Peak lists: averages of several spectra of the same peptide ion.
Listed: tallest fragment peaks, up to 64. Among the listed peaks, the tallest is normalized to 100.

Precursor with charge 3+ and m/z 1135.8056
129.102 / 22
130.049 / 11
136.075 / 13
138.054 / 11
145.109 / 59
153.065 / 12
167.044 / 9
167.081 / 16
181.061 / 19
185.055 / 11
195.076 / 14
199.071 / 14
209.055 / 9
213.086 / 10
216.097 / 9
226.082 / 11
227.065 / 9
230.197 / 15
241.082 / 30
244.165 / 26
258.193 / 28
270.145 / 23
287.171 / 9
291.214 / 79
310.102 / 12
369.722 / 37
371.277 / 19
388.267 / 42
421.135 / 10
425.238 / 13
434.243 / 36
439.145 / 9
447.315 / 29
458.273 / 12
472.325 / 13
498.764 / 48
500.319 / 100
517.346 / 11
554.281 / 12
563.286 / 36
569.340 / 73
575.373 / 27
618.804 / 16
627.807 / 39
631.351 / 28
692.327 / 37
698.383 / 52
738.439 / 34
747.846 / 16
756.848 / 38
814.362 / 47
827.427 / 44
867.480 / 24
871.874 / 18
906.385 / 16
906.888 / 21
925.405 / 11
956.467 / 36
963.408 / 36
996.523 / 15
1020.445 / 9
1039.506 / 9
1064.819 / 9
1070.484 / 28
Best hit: [+144.1021]-IIES[+79.9663]EEETNINS[+79.9663]DDEEEEEEYQRK[+144.1021]
Assignment confidence: 95%
PTMs: an iTRAQ 4-plex tag on the N-terminus, phosphorylation on S4, phosphorylation on S12 and an iTRAQ 4-plex tag on K24 | Chemical formula: C128[13C]6H211N33[15N]2O64P2 | Calculated mass: 3404.3949 Da | Bonds covered: 16 of 23 | Order not shown by the fragments: S4-E6, E7-S12
Assigned peaks: 136.075 immonium Y, 145.109 cleaved tag, 216.097 int(TN), 230.197 a1, 258.193 b1, 291.214 y1, 369.722 y4(2+), 371.277 b2, 425.238 y5-H2O(2+), 434.243 y5(2+), 447.315 y2, 472.325 a3, 498.764 y6(2+), 500.319 b3, 554.281 y7-H2O(2+), 563.286 y7(2+), 569.340 b4-H3PO4, 575.373 y3, 618.804 y8-H2O(2+), 627.807 y8(2+), 692.327 y9(2+), 698.383 b5-H3PO4, 738.439 y4, 747.846 y10-H2O(2+), 756.848 y10(2+), 814.362 y11(2+), 827.427 b6-H3PO4, 867.480 y5, 871.874 y12(2+), 906.385 y13-H3PO4(2+), 906.888 y13-H3PO4(2+)+i, 925.405 b6, 956.467 b7-H3PO4, 963.408 y14-H3PO4(2+), 996.523 y6

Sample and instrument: The sample is from Plasmodium falciparum. Note that fragmentation was by HCD.